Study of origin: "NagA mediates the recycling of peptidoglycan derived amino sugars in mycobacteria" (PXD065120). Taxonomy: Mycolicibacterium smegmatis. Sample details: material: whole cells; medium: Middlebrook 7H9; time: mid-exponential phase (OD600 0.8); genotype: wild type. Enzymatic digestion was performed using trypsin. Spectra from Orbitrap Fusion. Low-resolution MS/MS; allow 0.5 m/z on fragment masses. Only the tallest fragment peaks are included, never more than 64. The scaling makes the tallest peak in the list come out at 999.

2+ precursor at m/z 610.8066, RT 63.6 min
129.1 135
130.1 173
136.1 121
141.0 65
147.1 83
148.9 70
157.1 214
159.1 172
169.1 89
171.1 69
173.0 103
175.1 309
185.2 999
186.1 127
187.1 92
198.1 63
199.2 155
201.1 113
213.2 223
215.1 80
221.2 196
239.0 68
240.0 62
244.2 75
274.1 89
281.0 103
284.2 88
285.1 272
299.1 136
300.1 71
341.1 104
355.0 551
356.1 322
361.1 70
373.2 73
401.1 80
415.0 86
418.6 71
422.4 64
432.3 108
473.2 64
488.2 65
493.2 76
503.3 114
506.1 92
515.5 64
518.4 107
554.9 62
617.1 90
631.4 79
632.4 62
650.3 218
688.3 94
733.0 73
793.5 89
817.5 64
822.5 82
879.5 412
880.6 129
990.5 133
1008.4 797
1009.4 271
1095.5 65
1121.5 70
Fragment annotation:
m/z 157.1: y1-H2O
m/z 159.1: immonium W
m/z 175.1: y1
m/z 185.2: a2
m/z 213.2: b2
m/z 361.1: y2
m/z 432.3: y3
m/z 503.3: y4
m/z 650.3: y5
m/z 822.5: y7
m/z 879.5: y8
m/z 880.6: y8 isotope
m/z 990.5: y9-H2O
m/z 1008.4: y9
m/z 1009.4: y9 isotope
m/z 1121.5: y10
Possible identities:
* VIEGGDFAAWR, probability 99%
Modifications: none
Calculated mass: 1219.5986 Da
Precursor error: +0.1 ppm
Explained intensity: 45%
Bonds covered: 9 of 10
From protein: DNA 3'-5' helicase (MSMEG_1255, A0QRV8)
Order taken from the database: G5-D6